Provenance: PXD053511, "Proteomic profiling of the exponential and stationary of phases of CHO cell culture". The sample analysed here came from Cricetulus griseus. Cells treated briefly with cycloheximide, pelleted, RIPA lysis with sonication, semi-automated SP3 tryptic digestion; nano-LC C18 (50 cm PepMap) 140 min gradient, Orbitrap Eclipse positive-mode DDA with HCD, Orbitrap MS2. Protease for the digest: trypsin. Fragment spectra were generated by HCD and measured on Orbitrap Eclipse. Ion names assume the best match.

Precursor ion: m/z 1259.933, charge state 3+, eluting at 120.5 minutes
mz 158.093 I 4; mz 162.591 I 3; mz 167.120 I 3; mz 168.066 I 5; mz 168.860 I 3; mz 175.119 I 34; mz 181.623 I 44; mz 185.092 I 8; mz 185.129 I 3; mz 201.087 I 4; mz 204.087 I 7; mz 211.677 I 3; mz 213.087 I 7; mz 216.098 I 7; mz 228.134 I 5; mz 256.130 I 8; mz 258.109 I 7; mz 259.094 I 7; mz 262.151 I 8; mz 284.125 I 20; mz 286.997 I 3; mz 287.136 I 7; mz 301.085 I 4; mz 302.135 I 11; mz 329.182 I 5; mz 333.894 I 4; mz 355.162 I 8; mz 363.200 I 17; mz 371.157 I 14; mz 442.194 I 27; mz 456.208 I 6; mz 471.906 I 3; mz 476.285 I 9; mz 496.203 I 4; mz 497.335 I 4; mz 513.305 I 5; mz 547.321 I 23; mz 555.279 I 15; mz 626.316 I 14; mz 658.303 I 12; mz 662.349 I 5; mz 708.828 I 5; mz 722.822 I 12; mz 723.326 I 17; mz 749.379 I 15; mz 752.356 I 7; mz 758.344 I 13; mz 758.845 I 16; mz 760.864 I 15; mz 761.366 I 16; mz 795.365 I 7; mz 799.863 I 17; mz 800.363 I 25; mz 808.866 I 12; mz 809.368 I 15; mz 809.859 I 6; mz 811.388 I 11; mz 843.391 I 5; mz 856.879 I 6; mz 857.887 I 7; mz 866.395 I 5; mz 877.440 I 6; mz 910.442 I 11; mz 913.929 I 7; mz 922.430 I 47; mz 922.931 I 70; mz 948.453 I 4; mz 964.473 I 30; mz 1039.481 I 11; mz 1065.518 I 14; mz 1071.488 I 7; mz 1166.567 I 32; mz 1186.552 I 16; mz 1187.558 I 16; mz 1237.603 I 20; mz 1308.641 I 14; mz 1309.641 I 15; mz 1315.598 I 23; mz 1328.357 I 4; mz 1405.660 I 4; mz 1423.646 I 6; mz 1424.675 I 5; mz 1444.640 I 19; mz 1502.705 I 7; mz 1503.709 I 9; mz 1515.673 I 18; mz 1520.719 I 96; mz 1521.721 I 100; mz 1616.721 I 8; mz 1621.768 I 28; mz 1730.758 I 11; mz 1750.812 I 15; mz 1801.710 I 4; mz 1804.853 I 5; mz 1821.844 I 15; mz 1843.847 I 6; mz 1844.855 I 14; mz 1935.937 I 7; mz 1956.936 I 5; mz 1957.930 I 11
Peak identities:
y1 175.119
y2 262.151
y3 363.200
y4 476.285
y5 547.321
y6 662.349
y7 749.379
y8 877.440
y9 964.473
y10 1065.518
y11 1166.567
y12 1237.603
y13 1308.641
y15 1520.719
y15^2+ 760.864
y16 1621.768
y16^2+ 811.388
y17 1750.812
y18 1821.844
b2 185.092
b3 256.130
b4 371.157
b5 442.194
b6 555.279
b7 626.316
b9 910.442
b10 1039.481
b11 1186.552
b12 1315.598
b12^2+ 658.303
b13 1444.640
b13^2+ 722.822
b14 1515.673
b14^2+ 758.344
b15 1616.721
b15^2+ 808.866
b16 1730.758
b17 1843.847
b17^2+ 922.430
b18 1956.936
y1-NH3 158.093
y14-H2O 1405.660
y15-H2O 1502.705
y15-NH3^2+ 752.356
b15-H2O^2+ 799.863
b16-H2O^2+ 856.879
a3 228.134
int(AL) 185.129
int(EA) 201.087
int(PD) 213.087
int(TN) 216.098
int(AAD) 258.109
int(EE) 259.094
int(PDA) 284.125
int(ATN) 287.136
int(EAT) 302.135
int(TNL) 329.182
int(PDAA) 355.162
int(PDAAT) 456.208
b13^2+ M+1 723.326
b14^2+ M+1 758.845
y15^2+ M+1 761.366
b15-H2O^2+ M+1 800.363
b15^2+ M+1 809.368
b17^2+ M+1 922.931
b11 M+1 1187.558
y13 M+1 1309.641
y15-H2O M+1 1503.709
y15 M+1 1521.721
b18 M+1 1957.930
Call: (+42.01)-AAADALAFHEFEEATNLLAETPDAATTSQSDALTSR, 0.99
Mods: acetylation on the N-terminus
Molecular formula: C161H249N43O62
Calculated monoisotopic mass: 3776.7653 Da
Cleavages seen: 32 of 35
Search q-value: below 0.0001
Order not shown by the fragments: A1-A2, F8-H9, P22-D23